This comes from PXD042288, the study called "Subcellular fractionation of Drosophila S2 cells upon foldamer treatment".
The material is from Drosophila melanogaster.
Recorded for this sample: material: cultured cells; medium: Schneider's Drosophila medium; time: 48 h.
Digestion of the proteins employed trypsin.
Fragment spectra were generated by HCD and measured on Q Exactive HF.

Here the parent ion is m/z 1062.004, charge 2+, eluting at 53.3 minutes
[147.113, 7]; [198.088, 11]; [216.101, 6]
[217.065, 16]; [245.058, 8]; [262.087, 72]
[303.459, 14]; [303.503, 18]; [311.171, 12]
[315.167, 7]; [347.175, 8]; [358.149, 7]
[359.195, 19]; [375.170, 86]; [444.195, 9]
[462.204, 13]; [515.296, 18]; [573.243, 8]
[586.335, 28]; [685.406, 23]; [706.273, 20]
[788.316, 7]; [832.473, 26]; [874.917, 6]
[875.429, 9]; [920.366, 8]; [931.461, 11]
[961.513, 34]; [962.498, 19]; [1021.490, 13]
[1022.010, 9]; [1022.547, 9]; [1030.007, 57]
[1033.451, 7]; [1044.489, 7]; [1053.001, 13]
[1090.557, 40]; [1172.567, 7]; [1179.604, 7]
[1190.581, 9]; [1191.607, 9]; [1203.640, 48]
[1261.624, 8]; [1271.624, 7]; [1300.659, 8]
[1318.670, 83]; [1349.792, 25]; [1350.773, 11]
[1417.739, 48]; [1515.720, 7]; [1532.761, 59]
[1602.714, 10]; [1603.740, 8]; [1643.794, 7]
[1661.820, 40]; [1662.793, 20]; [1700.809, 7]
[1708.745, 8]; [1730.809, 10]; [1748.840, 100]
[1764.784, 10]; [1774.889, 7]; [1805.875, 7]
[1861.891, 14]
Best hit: M[+15.9949]NLSEDVDLEEFVARPDK (99%)
Theoretical neutral mass: 2121.9889 Da
Explained intensity: 78%
Bond coverage: 16 of 17
Measured neutral mass: 2121.993 Da
Residues whose order the peaks leave open: M1-N2
Peak annotations: y1 at 147.113; y3 at 359.195; y4 at 515.296; y5 at 586.335; y6 at 685.406; y7 at 832.473; y8 at 961.513; y9 at 1090.557; y10 at 1203.640; y11 at 1318.670; y12 at 1417.739; y13 at 1532.761; y14 at 1661.820; y15 at 1748.840; y15++ at 874.917; y16++ at 931.461; b2 at 262.087; b3 at 375.170; b4 at 462.204; b6 at 706.273; b8 at 920.366; b9 at 1033.451; b16 at 1861.891; y11-H2O at 1300.659; y13-NH3 at 1515.720; y14-H2O at 1643.794; y15-H2O at 1730.809; b2-CH4SO at 198.088; b2-NH3 at 245.058; b3-CH4SO at 311.171; b3-NH3 at 358.149; b4-H2O at 444.195; b5-H2O at 573.243; b7-NH3 at 788.316; b15-CH4SO at 1700.809; a3 at 347.175; precursor-CH4SO++ at 1030.007; precursor-H2O++ at 1053.001; int NLS at 315.167